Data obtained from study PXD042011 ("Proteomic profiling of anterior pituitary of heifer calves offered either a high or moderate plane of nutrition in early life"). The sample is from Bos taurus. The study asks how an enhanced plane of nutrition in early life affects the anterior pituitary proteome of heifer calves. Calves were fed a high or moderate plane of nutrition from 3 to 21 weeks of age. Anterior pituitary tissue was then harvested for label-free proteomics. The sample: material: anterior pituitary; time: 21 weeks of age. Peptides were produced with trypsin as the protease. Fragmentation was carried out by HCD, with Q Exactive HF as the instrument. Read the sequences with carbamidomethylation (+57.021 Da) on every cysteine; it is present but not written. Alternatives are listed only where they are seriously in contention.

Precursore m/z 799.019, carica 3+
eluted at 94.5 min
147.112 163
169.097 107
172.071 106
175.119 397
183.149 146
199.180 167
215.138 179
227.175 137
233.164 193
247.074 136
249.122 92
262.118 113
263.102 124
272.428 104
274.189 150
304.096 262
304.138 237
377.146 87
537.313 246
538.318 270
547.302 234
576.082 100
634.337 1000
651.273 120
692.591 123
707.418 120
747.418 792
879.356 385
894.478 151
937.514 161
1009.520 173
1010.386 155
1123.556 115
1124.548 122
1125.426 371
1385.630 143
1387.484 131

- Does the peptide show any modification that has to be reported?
  Negative.

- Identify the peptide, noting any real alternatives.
  RYSDEGGNMDFDNFISCLVR, 0.99

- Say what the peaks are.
  172.071 internal-GN; 175.119 y1; 247.074 internal-MD; 262.118 internal-NF; 263.102 internal-DF; 274.189 y2; 377.146 internal-FDN; 547.302 y4; 634.337 y5; 651.273 b5; 747.418 y6; 879.356 b8; 894.478 y7; 1010.386 b9; 1123.556 y9; 1125.426 b10; 1385.630 y11